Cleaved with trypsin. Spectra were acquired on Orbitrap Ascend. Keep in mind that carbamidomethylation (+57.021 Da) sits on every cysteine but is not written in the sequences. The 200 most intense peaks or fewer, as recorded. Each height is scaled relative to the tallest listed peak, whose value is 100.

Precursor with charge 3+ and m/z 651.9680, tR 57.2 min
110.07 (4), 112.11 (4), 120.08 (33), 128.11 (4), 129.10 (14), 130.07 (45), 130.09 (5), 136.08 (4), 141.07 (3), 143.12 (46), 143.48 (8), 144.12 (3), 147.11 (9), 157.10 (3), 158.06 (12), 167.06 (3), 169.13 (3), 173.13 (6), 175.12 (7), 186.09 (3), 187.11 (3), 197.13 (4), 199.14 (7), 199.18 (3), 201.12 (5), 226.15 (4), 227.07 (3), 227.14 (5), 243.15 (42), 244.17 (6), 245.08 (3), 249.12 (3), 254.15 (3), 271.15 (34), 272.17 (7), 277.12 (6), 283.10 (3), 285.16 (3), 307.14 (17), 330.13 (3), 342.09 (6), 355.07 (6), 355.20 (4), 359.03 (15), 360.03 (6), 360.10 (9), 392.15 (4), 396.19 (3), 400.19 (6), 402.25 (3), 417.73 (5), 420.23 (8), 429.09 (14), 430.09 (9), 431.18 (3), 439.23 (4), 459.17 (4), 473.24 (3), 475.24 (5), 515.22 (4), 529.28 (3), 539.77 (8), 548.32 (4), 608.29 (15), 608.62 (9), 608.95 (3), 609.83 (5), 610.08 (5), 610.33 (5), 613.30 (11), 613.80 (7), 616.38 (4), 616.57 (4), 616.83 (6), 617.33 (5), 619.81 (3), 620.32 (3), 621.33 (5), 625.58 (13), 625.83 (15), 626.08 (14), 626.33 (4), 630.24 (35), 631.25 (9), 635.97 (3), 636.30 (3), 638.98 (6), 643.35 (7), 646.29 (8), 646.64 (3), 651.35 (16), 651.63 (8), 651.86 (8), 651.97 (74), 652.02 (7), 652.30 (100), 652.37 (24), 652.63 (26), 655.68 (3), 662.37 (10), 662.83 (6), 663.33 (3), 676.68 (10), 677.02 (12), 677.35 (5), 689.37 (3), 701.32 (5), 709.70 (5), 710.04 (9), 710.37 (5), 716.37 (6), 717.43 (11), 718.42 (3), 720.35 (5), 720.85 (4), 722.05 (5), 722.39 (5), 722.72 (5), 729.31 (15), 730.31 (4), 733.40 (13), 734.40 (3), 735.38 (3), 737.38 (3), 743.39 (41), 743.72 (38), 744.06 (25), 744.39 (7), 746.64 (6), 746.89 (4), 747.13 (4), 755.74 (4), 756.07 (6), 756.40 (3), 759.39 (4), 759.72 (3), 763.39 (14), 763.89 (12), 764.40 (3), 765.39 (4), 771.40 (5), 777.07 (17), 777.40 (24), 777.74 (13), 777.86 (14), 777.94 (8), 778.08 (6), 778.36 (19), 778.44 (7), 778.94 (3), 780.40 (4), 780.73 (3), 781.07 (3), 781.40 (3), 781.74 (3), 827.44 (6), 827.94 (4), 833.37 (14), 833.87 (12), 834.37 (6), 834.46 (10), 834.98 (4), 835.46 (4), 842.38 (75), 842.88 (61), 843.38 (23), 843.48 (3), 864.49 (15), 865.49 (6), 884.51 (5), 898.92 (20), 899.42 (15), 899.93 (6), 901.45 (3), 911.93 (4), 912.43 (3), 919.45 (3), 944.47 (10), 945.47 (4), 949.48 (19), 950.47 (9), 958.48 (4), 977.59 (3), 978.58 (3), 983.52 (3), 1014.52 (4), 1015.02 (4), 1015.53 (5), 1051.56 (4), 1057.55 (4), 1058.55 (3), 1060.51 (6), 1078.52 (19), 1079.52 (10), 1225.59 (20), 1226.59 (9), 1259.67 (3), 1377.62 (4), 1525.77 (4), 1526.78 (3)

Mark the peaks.
120.08 -> imm. F, 129.10 -> y1-H2O, 130.07 -> a1, 130.09 -> y1-NH3, 147.11 -> y1, 158.06 -> b1, 186.09 -> internal-AN, 227.07 -> internal-ED-H2O, 243.15 -> a2, 245.08 -> internal-ED, 249.12 -> internal-FE-CO, 271.15 -> b2, 277.12 -> internal-FE, 307.14 -> y2, 330.13 -> internal-DDV, 342.09 -> internal-EDD-H2O, 360.10 -> internal-EDD, 392.15 -> internal-FED, 400.19 -> b3, 417.73 -> y7²⁺, 420.23 -> y3, 459.17 -> internal-EDDV, 475.24 -> y8²⁺, 515.22 -> b4, 539.77 -> y9²⁺, 548.32 -> y4, 613.30 -> y10²⁺, 613.80 -> y10²⁺+i, 630.24 -> b5, 631.25 -> b5+i, 646.29 -> precursor-NH3³⁺, 651.97 -> precursor³⁺, 652.30 -> precursor³⁺+i, 652.63 -> precursor³⁺+2i, 662.37 -> y5, 662.83 -> y11²⁺, 663.33 -> y11²⁺+i, 701.32 -> a6, 720.35 -> y12²⁺, 720.85 -> y12²⁺+i, 729.31 -> b6, 730.31 -> b6+i, 733.40 -> y6, 734.40 -> y6+i, 777.86 -> y13²⁺, 778.36 -> y13²⁺+i, 833.37 -> y14-H2O²⁺, 833.87 -> y14-H2O²⁺+i, 834.37 -> y14-H2O²⁺+2i, 842.38 -> y14²⁺, 842.88 -> y14²⁺+i, 843.38 -> y14²⁺+2i, 898.92 -> y15²⁺, 899.42 -> y15²⁺+i, 899.93 -> y15²⁺+2i, 949.48 -> y8, 950.47 -> y8+i, 1060.51 -> y9-H2O, 1078.52 -> y9, 1079.52 -> y9+i, 1225.59 -> y10, 1226.59 -> y10+i

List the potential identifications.
1. [Delta:H(2)C(2)]-MLEDDVFEDTANKICK (prob. 0.90)